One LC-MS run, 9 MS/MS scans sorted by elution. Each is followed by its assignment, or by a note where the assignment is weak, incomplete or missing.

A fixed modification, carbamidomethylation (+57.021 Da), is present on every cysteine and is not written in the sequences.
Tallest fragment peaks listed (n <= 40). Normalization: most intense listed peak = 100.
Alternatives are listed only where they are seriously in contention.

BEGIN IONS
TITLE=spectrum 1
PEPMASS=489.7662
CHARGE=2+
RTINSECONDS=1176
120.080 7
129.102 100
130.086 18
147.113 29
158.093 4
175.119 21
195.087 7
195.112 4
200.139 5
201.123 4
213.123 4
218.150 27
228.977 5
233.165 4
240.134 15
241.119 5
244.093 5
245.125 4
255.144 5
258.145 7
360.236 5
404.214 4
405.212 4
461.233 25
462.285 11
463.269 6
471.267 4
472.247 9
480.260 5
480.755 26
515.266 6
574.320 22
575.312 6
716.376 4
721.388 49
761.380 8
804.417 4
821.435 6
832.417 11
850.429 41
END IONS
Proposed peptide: no reliable match

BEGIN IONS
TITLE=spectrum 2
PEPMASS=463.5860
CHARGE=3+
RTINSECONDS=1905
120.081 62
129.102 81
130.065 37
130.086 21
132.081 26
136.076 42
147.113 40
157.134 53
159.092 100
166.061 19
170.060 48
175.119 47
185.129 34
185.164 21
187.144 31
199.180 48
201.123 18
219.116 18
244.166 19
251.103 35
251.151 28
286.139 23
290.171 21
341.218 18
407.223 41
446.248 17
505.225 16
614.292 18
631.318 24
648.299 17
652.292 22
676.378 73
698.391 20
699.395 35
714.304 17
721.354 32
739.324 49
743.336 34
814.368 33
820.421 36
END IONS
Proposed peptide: VGEVAIVGMKDE[+14.0157]K 30%; else VGEVAIVGMK[+14.0157]DEK 5%
Localization is not certain.
Matched peaks for the first candidate: 129.10 = a2, 147.11 = y1, 820.42 = y7, 721.35 = y6, 286.14 = b3, 130.09 = y1-NH3, 290.17 = y2

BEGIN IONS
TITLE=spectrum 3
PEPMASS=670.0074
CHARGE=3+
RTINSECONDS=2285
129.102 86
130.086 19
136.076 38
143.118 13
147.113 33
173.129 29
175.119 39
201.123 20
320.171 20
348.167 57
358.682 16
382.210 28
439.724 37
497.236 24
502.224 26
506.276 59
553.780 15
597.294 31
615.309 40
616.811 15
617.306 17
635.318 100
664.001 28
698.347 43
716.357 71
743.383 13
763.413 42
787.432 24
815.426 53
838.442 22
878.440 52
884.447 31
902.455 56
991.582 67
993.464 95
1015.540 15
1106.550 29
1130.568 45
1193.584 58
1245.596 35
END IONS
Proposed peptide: unknown

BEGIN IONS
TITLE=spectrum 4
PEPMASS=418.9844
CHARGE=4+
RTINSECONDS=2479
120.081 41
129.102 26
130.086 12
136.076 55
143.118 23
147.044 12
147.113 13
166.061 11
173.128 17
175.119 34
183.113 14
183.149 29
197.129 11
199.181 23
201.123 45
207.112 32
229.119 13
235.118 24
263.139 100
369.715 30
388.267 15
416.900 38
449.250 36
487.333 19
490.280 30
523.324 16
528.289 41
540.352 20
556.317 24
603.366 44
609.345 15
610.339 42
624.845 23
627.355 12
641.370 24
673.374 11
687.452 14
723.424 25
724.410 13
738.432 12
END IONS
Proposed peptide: VEVPHNFYSIVAK[+14.0157]R 85%
Mods: methylation on K13
Molecular formula: C78H121N21O20
Cleavages seen: 8 of 13
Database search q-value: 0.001
Order not fixed by the main ion series: V1-E2, N6-Y8, S9-I10, A12-K13
Matched peaks: 136.08 = Y immonium, 201.12 = a2, 120.08 = F immonium, 416.90 = y10 3+, 449.25 = y11 3+, 175.12 = y1, 556.32 = y9 2+, 624.85 = y10 2+, 487.33 = y4, 388.27 = y3, 687.45 = y6, 229.12 = b2, 673.37 = y11 2+

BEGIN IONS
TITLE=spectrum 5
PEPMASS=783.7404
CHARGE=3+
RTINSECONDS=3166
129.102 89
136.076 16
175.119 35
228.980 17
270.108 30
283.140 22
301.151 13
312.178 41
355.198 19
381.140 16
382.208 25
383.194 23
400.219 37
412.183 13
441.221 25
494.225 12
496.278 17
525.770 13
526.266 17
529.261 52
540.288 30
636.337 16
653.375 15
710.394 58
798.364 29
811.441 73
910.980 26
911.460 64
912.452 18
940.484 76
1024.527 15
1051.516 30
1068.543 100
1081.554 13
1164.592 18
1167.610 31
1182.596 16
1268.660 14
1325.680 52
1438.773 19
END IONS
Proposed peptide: GDKVEPGDILGVVQETGLVEHR at M+2 90%
Mods: none
Molecular formula: C101H167N29O35
Cleavages seen: 16 of 21
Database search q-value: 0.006
Order not fixed by the main ion series: G1-K3, P6-D8
Matched peaks: 1068.54 = y9, 940.48 = y8, 811.44 = y7, 710.39 = y6, 529.26 = b5, 312.18 = y2, 400.22 = b4, 175.12 = y1, 1167.61 = y10, 270.11 = internal PGD, 1051.52 = y9-NH3, 540.29 = y4, 798.36 = b8, 382.21 = b4-H2O, 441.22 = y3, 383.19 = b4-NH3, 283.14 = b3-H2O, 496.28 = internal PGDIL, 526.27 = y9-NH3 2+, 1024.53 = b10, 653.38 = y5, 301.15 = b3, 1081.55 = b11, 525.77 = y9-H2O 2+

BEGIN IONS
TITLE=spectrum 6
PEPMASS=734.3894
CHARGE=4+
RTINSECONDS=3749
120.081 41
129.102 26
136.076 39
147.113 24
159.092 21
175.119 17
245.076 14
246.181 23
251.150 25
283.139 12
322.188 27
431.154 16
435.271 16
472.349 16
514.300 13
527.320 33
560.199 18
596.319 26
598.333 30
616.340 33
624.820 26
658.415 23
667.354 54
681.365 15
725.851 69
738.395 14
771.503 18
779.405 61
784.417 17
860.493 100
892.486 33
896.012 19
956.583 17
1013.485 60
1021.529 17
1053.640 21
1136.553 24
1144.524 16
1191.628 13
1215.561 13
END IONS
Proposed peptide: LHALYWDNMAPAGK[+14.0157]GGGQPGGALADLIVK 80%
Matched peaks: 860.49 = y19 2+, 1013.49 = b8, 136.08 = Y immonium, 527.32 = y11 2+, 598.33 = b5, 322.19 = b3, 129.10 = y1-H2O, 251.15 = b2, 147.11 = y1, 658.42 = y6, 246.18 = y2, 159.09 = W immonium, 1053.64 = y11, 896.01 = y20 2+, 771.50 = y7, 956.58 = y10, 784.42 = b6, 435.27 = b4, 1144.52 = b9, 472.35 = y4, 1215.56 = b10, 283.14 = internal GQP

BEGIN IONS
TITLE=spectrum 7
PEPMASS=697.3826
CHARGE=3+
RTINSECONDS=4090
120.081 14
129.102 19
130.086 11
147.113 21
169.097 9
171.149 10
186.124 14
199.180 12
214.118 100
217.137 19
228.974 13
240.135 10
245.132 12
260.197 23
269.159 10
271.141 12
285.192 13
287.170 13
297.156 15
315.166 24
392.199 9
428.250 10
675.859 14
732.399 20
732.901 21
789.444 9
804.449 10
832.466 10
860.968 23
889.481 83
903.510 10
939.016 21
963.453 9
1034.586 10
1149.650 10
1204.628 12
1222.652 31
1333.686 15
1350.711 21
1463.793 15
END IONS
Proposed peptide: unassigned

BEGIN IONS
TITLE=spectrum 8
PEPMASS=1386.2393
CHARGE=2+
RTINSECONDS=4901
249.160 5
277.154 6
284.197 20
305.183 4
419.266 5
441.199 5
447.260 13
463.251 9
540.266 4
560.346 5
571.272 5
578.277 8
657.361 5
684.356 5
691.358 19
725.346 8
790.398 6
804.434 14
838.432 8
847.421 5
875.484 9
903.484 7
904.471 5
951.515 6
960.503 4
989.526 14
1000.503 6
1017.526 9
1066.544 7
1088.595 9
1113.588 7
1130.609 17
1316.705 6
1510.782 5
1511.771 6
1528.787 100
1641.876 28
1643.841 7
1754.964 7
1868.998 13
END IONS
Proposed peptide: no confident match

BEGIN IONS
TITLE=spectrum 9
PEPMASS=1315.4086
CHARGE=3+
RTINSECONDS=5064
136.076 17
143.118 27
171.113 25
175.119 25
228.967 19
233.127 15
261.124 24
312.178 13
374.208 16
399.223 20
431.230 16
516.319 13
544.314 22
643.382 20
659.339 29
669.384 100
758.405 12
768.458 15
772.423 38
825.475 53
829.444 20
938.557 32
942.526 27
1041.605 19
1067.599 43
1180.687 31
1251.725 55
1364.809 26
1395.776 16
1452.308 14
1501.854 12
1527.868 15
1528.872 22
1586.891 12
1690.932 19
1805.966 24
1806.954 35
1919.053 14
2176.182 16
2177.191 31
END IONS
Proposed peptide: GLLDPYLGIIVGTVGSLVGSLIDYYIALKLGVPFLHR at M+2 90%
Mods: none
Molecular formula: C189H301N43O48
Cleavages seen: 12 of 36
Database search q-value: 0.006
Order not fixed by the main ion series: G1-L2, L3-D4, P5-Y6, I10-K29, P33-L35
Matched peaks: 669.38 = y5, 825.48 = y7, 772.42 = b7, 938.56 = y8, 659.34 = b6, 143.12 = a2, 942.53 = b9, 175.12 = y1, 171.11 = b2, 261.12 = internal PY, 544.31 = internal PYLGI, 829.44 = b8, 399.22 = b4, 136.08 = Y immonium, 374.21 = internal PYL, 431.23 = internal PYLG, 768.46 = y6, 233.13 = internal PY-CO, 312.18 = y2

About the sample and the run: Sample conditions: organism: Metallosphaera javensis and Candidatus Micrarchaeota ARM-1; material: whole cells; treatment: co-culture with symbiont ARM-1. Cleaved with trypsin. MS instrument: Orbitrap Exploris 480 | fragmentation: HCD.